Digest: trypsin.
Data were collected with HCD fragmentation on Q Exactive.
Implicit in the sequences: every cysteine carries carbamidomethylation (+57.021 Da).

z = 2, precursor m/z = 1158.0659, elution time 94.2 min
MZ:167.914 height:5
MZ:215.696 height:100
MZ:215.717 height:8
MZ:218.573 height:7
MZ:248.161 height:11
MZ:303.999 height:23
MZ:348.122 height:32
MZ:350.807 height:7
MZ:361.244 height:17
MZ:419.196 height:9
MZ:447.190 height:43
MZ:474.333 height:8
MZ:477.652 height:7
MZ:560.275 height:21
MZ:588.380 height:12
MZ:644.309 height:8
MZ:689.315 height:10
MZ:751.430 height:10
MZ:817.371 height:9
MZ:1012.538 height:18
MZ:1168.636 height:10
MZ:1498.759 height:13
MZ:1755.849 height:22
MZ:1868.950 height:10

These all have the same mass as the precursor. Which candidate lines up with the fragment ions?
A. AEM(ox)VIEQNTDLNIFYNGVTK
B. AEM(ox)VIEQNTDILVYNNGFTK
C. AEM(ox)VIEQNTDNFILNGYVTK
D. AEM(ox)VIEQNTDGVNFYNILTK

Option D.

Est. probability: 99%
Assigned peaks: b4 = 447.190; b3 = 348.122; y15 = 1755.849; b5 = 560.275; y8 = 1012.538; y3 = 361.244; y13 = 1498.759; y5 = 588.380; y2 = 248.161; y16 = 1868.950; b6 = 689.315; y10 = 1168.636; y6 = 751.430; b7 = 817.371; a4 = 419.196; y4 = 474.333